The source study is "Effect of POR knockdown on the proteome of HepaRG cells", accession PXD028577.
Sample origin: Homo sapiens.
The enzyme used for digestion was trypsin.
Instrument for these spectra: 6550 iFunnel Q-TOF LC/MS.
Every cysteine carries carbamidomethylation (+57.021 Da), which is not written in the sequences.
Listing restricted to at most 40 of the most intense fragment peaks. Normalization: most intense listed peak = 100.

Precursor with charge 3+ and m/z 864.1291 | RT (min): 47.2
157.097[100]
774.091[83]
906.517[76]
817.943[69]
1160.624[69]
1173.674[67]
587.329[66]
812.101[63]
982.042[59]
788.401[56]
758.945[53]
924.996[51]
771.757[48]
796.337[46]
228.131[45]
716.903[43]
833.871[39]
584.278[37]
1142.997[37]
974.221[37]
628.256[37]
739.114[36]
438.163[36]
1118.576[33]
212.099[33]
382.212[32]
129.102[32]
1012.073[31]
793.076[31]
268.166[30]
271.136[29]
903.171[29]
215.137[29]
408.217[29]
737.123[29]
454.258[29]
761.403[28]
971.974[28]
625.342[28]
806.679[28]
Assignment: [+43.0058]-LNPNFLVDFGKEPLGPALAHELR, very low
Precursor neutral mass: 2589.365 Da
Fragment annotation:
129.102 → a(1)
157.097 → b(1)
268.166 → internal-PLG
271.136 → b(2)
587.329 → y(11) 2+
625.342 → y(5)
812.101 → y(22) 3+
817.943 → y(15) 2+
906.517 → y(8)
924.996 → y(17) 2+
1160.624 → y(21) 2+
1173.674 → y(11)